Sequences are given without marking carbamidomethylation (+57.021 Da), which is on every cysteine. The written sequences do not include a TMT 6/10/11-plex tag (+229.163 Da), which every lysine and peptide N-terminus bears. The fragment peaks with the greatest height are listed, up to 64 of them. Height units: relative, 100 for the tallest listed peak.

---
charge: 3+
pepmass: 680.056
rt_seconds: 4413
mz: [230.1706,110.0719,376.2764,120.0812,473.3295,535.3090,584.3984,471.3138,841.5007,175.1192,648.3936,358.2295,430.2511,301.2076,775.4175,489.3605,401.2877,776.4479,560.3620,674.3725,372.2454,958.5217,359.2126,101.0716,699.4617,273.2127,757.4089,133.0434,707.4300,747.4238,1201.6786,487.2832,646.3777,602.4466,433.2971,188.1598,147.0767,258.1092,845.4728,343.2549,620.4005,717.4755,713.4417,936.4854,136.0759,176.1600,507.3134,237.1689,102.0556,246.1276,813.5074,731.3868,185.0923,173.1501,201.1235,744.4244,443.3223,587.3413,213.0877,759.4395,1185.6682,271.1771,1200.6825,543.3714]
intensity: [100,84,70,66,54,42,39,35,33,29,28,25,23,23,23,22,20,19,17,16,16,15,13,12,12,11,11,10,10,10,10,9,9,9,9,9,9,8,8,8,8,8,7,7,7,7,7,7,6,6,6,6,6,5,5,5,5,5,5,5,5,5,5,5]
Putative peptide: AAYLQCLNSADLLK
Confidence: almost certain
Lower-ranked matches: nothing close
PTMs: only the fixed ones
Monoisotopic mass: 2037.1334 Da
Explained intensity: 38%
Taxon: Mus musculus
Residues the ladder does not order: L7-A10
Ions assigned: 376.2764 is y1, 489.3605 is y2, 602.4466 is y3, 717.4755 is y4, 301.2076 is b1, 372.2454 is b2, 535.3090 is b3, 648.3936 is b4, 776.4479 is b5, 936.4854 is b6, 699.4617 is y4-H2O, 273.2127 is a1, 507.3134 is a3, 620.4005 is a4, 674.3725 is precursor-NH3+++, 101.0716 is immonium Q, 133.0434 is immonium C(cam), 136.0759 is immonium Y, 230.1706 is cleaved tag

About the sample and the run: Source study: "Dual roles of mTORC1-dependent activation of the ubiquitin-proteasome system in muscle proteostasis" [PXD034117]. The sample is from Mus musculus. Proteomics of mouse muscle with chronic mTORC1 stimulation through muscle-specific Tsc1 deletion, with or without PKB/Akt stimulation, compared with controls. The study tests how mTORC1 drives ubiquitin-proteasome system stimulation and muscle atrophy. Recorded for this sample: material: skeletal muscle. The digesting enzyme was trypsin. Spectra were acquired on Q Exactive HF.